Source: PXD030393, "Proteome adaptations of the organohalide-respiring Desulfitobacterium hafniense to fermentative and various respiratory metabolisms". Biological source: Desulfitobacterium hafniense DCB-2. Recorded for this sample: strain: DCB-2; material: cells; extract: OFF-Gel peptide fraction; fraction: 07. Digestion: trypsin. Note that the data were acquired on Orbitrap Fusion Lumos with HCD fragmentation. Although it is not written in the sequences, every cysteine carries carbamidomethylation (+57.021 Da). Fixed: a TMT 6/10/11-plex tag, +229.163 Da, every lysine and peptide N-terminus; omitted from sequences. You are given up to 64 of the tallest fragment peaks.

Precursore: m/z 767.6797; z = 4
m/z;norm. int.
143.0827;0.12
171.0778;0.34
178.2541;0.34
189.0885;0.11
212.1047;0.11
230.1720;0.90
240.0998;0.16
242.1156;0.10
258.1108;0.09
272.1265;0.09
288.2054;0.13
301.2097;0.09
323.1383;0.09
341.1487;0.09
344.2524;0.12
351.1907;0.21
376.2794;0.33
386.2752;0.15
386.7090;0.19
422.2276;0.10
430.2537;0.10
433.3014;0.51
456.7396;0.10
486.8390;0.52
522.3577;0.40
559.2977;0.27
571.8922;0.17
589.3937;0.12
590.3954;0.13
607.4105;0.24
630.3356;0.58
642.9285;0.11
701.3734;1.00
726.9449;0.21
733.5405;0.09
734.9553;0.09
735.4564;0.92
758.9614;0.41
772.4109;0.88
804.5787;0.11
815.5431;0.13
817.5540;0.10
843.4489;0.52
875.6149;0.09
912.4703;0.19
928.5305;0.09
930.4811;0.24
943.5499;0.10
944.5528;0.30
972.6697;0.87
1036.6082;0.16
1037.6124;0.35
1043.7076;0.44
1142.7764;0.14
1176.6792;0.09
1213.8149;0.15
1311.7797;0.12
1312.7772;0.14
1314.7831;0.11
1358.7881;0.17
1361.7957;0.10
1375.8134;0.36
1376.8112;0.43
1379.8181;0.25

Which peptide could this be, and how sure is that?
  AEEAAAASTSTSTSTSTAAVAPAAKK - 0.99

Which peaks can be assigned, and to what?
701.3734 b5, 230.1720 intact tag, 772.4109 b6, 972.6697 y5, 630.3356 b4, 843.4489 b7, 486.8390 y5²⁺, 1043.7076 y6, 522.3577 y6²⁺, 171.0778 internal ST-H2O, 376.2794 y1, 559.2977 b3, 930.4811 b8, 607.4105 y8²⁺, 912.4703 b8-H2O, 571.8922 y7²⁺, 1213.8149 y8, 1142.7764 y7, 143.0827 internal AA, 804.5787 y3, 189.0885 internal ST, 642.9285 y9²⁺, 430.2537 b2, 301.2097 b1, 733.5405 y2, 875.6149 y4, 272.1265 internal EAA

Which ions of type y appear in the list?
y1, y2, y3, y4, y5, y6, y7, y8 and y9.

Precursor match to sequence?
The calculated m/z comes out at 767.6736, for an error of +7.9 ppm.